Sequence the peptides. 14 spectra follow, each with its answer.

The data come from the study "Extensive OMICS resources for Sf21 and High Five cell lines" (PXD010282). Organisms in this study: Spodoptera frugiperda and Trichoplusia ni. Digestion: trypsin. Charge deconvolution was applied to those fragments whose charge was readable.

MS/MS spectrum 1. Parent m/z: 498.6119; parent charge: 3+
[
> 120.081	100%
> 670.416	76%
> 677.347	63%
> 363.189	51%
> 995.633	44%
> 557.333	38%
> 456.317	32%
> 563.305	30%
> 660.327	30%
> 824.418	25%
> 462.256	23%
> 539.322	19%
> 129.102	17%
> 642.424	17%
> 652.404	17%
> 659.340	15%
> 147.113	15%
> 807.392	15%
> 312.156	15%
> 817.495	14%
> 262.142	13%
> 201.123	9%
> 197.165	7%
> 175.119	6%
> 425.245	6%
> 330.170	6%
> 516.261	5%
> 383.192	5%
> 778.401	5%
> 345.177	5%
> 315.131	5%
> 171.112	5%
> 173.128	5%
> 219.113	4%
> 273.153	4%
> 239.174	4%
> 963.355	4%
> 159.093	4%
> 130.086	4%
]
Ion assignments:
120.081 → imm. F
129.102 → y_1-18
130.086 → y_1-17
147.113 → y_1
173.128 → internal SL-28
201.123 → internal SL
262.142 → y_2
273.153 → y_5-18(2+)
330.170 → y_6-18(2+)
345.177 → y_3-18
363.189 → y_3
462.256 → y_4
539.322 → b_5-18
557.333 → b_5
563.305 → y_5
642.424 → a_6
652.404 → b_6-18
659.340 → y_6-18
660.327 → y_6-17
670.416 → b_6
677.347 → y_6
807.392 → y_7-17
817.495 → b_7
824.418 → y_7
ID: KVIESLFNTVTDK (prob. 0.99)
Theoretical neutral mass: 1492.8137 Da
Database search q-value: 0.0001

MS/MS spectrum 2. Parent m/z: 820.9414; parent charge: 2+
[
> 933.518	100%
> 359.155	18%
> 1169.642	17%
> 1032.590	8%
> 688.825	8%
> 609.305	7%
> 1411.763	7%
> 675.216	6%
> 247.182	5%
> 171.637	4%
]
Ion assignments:
359.155 → b_3
609.305 → b_5
933.518 → y_8
1032.590 → y_9
1169.642 → y_10
1411.763 → y_12
ID: TQELHVPNYASILR (prob. 0.90)
Theoretical neutral mass: 1639.8682 Da
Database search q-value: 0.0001

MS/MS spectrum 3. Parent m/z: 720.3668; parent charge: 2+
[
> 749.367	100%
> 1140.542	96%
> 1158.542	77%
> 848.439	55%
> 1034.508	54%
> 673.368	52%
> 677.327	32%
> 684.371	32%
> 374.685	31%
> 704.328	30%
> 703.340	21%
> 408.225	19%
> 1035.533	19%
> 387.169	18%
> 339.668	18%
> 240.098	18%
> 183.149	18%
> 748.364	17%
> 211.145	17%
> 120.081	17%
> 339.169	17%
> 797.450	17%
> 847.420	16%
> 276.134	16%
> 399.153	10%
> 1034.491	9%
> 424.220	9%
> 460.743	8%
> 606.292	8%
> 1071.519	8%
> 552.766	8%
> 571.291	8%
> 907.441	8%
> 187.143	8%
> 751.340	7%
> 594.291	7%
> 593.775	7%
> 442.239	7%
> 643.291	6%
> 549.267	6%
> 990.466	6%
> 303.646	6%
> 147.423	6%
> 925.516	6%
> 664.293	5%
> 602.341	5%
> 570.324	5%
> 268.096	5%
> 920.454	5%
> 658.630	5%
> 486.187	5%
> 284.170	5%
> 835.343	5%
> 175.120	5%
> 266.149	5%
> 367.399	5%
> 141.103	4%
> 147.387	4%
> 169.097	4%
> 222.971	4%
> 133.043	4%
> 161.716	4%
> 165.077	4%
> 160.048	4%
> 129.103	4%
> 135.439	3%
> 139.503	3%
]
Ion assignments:
120.081 → imm. F
129.103 → y_1-18
240.098 → b_2
284.170 → y_2
387.169 → b_3
442.239 → y_4
571.291 → y_5
643.291 → b_5
684.371 → y_6
797.450 → y_7
925.516 → y_8
ID: (-17.03)-QQFQQILESAHK (prob. 0.90)
Theoretical neutral mass: 1438.7205 Da
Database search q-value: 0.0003

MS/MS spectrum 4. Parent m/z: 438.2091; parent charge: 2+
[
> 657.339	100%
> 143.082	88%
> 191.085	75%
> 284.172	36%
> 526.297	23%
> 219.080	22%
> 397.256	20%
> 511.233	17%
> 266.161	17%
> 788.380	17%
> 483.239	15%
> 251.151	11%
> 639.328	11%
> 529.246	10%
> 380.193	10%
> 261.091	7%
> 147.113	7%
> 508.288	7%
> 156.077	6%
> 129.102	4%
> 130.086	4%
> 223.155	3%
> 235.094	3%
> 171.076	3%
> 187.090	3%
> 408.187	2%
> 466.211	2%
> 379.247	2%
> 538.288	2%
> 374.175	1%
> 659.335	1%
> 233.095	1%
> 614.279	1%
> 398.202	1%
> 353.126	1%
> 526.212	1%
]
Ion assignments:
129.102 → y_1-18
130.086 → y_1-17
147.113 → y_1
191.085 → a_2
219.080 → b_2
223.155 → internal LH-28
233.095 → internal ME-28
251.151 → internal LH
261.091 → internal ME
266.161 → y_2-18
284.172 → y_2
374.175 → internal MEL
379.247 → y_3-18
380.193 → internal ELH
397.256 → y_3
508.288 → y_4-18
511.233 → internal MELH
526.297 → y_4
639.328 → y_5-18
657.339 → y_5
788.380 → y_6
ID: SMMELHK (prob. 0.99)
Theoretical neutral mass: 874.4041 Da
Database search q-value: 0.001

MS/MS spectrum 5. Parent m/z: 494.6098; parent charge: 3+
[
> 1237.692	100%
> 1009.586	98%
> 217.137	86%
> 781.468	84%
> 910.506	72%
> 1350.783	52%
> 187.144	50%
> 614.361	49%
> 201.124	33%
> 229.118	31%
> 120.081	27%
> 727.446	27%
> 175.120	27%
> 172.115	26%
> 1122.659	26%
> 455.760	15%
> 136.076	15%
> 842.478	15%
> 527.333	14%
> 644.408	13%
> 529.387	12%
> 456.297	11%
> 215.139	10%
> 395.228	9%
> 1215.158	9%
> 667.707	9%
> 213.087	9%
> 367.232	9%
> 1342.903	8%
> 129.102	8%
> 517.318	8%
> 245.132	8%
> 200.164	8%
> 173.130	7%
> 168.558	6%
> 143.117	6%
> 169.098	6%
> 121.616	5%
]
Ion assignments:
175.120 → y_1
201.124 → internal LD-28
217.137 → a_2
229.118 → internal LD
245.132 → b_2
455.760 → y_7(2+)
529.387 → y_4
644.408 → y_5
781.468 → y_6
910.506 → y_7
1009.586 → y_8
1122.659 → y_9
1237.692 → y_10
1350.783 → y_11
ID: MLDIVEHDLLKR (prob. 0.99)
Theoretical neutral mass: 1480.8072 Da
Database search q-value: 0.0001

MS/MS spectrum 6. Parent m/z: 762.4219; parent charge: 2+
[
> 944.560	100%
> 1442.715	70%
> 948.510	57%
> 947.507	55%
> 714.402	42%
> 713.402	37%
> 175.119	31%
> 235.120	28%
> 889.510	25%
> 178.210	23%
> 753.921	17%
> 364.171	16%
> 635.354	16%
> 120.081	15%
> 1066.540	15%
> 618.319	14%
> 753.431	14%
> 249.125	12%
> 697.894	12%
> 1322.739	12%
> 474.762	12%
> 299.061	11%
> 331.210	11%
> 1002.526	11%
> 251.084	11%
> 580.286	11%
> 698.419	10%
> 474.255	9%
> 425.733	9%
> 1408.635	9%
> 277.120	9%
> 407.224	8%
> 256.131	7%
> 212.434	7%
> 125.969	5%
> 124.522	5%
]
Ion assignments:
120.081 → imm. F
175.119 → y_1
249.125 → a_2
277.120 → b_2
580.286 → b_4
618.319 → y_5-17
635.354 → y_5
697.894 → y_11(2+)
753.431 → prec-18(2+)
753.921 → prec-17(2+)
889.510 → b_7
944.560 → y_8
ID: EFFRPLVPYSIR (prob. 0.90)
Theoretical neutral mass: 1522.8296 Da
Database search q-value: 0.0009

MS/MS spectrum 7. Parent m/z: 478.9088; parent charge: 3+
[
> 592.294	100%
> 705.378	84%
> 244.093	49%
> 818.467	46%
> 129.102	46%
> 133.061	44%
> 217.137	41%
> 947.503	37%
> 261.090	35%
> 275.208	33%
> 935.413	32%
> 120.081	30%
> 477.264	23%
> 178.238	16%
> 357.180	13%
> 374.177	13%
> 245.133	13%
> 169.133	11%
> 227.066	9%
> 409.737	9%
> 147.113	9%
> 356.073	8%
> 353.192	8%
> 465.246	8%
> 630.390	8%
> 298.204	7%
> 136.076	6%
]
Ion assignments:
129.102 → y_1-18
147.113 → y_1
217.137 → internal IM-28
227.066 → b_2-17
244.093 → b_2
245.133 → internal IM
261.090 → internal ME
275.208 → y_2
353.192 → y_6(2+)
357.180 → b_3
374.177 → internal IME
409.737 → y_7(2+)
465.246 → y_8-18(2+)
477.264 → y_4
592.294 → y_5
705.378 → y_6
818.467 → y_7
947.503 → y_8
ID: DQIMEIIDSDKK (prob. 0.99)
Theoretical neutral mass: 1433.7072 Da
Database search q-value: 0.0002

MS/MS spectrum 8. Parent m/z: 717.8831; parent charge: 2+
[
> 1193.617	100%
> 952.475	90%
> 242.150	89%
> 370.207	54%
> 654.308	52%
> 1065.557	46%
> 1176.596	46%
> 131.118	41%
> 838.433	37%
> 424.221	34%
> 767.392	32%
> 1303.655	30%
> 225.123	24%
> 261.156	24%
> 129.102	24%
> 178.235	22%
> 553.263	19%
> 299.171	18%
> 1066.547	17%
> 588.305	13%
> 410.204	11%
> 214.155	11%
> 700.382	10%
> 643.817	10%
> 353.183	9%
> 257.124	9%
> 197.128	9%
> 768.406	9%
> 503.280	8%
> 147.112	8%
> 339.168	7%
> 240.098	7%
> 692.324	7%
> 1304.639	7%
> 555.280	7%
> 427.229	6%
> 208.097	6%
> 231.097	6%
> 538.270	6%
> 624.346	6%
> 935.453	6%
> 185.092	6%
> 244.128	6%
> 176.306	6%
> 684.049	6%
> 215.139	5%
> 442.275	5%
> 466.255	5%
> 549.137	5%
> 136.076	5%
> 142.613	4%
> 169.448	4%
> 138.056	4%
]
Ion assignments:
129.102 → y_1-18
136.076 → imm. Y
147.112 → y_1
197.128 → internal LT-18
214.155 → a_2
215.139 → internal LT
225.123 → b_2-17
231.097 → internal TE
242.150 → b_2
244.128 → y_2-17
257.124 → internal QQ
261.156 → y_2
299.171 → internal INA
353.183 → b_3-17
370.207 → b_3
424.221 → y_3
427.229 → internal QINA
553.263 → y_4
588.305 → y_10-18(2+)
654.308 → y_5
767.392 → y_6
838.433 → y_7
935.453 → y_8-17
952.475 → y_8
1065.557 → y_9
1176.596 → y_10-17
1193.617 → y_10
1303.655 → y_11-18
1304.639 → y_11-17
ID: IQQINALTEYNK (prob. 0.99)
Theoretical neutral mass: 1433.7514 Da
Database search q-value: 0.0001

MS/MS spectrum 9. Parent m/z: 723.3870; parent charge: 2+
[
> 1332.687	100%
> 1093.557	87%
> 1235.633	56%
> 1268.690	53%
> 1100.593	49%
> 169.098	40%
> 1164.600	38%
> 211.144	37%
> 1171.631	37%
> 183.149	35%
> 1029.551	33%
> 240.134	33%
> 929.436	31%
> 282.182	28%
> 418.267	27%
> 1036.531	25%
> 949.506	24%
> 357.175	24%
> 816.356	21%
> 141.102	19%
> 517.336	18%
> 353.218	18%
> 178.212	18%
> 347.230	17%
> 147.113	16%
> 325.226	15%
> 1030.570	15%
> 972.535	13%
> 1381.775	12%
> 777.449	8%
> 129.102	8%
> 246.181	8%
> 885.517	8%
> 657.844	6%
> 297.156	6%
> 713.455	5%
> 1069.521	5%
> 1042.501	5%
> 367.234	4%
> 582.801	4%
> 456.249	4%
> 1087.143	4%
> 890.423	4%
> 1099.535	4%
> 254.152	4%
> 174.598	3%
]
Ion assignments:
129.102 → y_1-18
141.102 → internal PA-28
147.113 → y_1
169.098 → internal PA
183.149 → a_2
211.144 → b_2
240.134 → internal PAA
246.181 → y_2
282.182 → b_3
297.156 → internal PAAG
325.226 → a_4
347.230 → y_3
353.218 → b_4
418.267 → y_4
517.336 → y_5
582.801 → y_12(2+)
657.844 → y_14-18(2+)
713.455 → y_7-64
777.449 → y_7
816.356 → b_9
929.436 → b_10
949.506 → y_9
972.535 → y_10-64
1036.531 → y_10
1093.557 → y_11
1099.535 → b_12
1100.593 → y_12-64
1164.600 → y_12
1171.631 → y_13-64
1235.633 → y_13
1268.690 → y_14-64
1332.687 → y_14
ID: LPAAGSGDM(+15.99)IVATVK (prob. 0.99)
Theoretical neutral mass: 1444.7596 Da
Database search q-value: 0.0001

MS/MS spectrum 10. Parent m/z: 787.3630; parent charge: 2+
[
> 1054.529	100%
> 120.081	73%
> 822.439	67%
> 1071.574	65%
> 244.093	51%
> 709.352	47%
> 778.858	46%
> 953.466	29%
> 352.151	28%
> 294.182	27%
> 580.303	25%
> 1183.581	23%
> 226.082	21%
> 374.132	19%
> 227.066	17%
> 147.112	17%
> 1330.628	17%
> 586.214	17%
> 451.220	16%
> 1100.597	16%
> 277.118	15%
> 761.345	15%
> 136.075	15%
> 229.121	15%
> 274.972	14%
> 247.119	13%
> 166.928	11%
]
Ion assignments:
120.081 → imm. F
147.112 → y_1
226.082 → b_2-18
227.066 → b_2-17
244.093 → b_2
277.118 → internal FE
294.182 → y_2
374.132 → b_3-17
580.303 → y_5
709.352 → y_6
778.858 → prec-17(2+)
822.439 → y_7
953.466 → y_8
1054.529 → y_9
1183.581 → y_10
1330.628 → y_11
ID: QDFETMLESQAFK (prob. 0.99)
Theoretical neutral mass: 1572.7130 Da
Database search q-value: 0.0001

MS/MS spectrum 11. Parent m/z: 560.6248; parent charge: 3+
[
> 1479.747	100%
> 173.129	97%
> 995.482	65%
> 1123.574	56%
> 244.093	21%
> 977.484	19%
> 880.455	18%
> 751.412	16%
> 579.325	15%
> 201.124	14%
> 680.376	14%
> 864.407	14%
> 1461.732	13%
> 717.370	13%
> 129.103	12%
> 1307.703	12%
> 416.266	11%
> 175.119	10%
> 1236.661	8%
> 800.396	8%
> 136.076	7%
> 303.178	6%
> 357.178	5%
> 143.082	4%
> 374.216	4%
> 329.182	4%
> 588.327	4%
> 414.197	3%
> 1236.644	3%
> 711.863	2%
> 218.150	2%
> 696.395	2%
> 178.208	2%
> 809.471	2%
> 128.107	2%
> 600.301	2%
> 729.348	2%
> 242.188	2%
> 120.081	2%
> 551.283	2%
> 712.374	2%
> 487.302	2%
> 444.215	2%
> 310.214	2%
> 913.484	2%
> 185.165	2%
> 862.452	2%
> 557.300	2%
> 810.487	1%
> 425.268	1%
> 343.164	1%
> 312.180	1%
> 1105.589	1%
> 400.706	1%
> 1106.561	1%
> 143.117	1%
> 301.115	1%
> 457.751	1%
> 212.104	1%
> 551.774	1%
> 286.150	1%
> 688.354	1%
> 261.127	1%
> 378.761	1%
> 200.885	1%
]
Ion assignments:
136.076 → imm. Y
173.129 → a_2
175.119 → y_1
201.124 → b_2
242.188 → internal LK
244.093 → internal GDA
286.150 → y_2-17
303.178 → y_2
357.178 → internal IGDA
400.706 → b_8(2+)
416.266 → y_3
444.215 → b_5
551.283 → b_11(2+)
557.300 → b_6
579.325 → y_4
680.376 → y_5
711.863 → y_12(2+)
751.412 → y_6
862.452 → y_7-18
880.455 → y_7
977.484 → y_8-18
995.482 → y_8
1106.561 → y_9-17
1123.574 → y_9
1236.661 → y_10
1307.703 → y_11
1461.732 → y_13-18
1479.747 → y_13
ID: SIGDALKDEATYLQR (prob. 0.99)
Theoretical neutral mass: 1678.8526 Da
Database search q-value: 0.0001

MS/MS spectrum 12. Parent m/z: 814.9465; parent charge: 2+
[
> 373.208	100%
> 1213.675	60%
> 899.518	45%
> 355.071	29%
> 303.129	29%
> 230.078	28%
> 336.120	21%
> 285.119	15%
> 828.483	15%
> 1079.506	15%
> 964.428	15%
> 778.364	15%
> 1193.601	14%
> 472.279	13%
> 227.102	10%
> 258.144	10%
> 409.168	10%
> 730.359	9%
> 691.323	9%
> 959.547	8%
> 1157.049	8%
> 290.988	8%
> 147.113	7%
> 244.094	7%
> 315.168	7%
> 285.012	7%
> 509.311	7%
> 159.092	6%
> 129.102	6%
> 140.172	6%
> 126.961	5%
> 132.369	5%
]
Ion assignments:
129.102 → y_1-18
147.113 → y_1
227.102 → internal PE
258.144 → y_2-18
285.119 → b_3-18
303.129 → b_3
315.168 → internal ISN
373.208 → y_3
472.279 → y_4
828.483 → y_8
899.518 → y_9
1213.675 → y_12
ID: SSQISNIAALATVPEK (prob. 0.90)
Theoretical neutral mass: 1627.8781 Da
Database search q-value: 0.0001

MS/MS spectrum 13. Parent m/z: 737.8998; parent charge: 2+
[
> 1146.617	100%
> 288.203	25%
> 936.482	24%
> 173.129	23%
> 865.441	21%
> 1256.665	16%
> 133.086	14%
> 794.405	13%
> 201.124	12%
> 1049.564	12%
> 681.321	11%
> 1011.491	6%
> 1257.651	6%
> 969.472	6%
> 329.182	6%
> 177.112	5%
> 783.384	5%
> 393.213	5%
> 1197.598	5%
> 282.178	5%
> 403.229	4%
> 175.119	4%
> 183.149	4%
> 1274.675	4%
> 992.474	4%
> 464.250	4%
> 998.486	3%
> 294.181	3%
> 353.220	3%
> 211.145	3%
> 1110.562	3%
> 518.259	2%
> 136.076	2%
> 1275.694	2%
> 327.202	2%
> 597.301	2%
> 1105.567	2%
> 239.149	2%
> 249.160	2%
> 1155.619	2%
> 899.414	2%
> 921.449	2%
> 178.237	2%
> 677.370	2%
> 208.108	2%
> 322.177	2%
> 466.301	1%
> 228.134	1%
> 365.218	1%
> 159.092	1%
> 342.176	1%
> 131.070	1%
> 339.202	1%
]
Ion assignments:
136.076 → imm. Y
173.129 → a_2
175.119 → y_1
183.149 → internal PL-28
201.124 → b_2
211.145 → internal PL
228.134 → internal VQ
288.203 → y_2
329.182 → b_3
339.202 → internal QPL
353.220 → internal PLAA
403.229 → y_3
466.301 → internal PLAAL
518.259 → y_4
681.321 → y_5
794.405 → y_6
865.441 → y_7
936.482 → y_8
1049.564 → y_9
1146.617 → y_10
1256.665 → y_11-18
1257.651 → y_11-17
1274.675 → y_11
ID: TVQPLAALYDDIR (prob. 0.99)
Theoretical neutral mass: 1473.7827 Da
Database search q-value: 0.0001

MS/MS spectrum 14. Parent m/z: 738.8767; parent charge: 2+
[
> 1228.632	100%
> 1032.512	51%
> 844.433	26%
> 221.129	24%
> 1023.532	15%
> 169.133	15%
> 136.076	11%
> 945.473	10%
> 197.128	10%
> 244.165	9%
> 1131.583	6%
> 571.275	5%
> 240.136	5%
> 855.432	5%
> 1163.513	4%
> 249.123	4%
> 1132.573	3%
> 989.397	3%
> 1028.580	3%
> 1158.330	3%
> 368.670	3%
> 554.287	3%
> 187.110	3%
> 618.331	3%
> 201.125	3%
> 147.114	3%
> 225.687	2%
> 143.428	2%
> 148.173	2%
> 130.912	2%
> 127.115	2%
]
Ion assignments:
147.114 → y_1
169.133 → internal PV-28
187.110 → internal VS
197.128 → internal PV
221.129 → a_2
249.123 → b_2
618.331 → y_4
844.433 → y_6
945.473 → y_7
1032.512 → y_8
1131.583 → y_9
1228.632 → y_10
ID: TFPVSTPERWEK (prob. 0.99)
Theoretical neutral mass: 1475.7409 Da
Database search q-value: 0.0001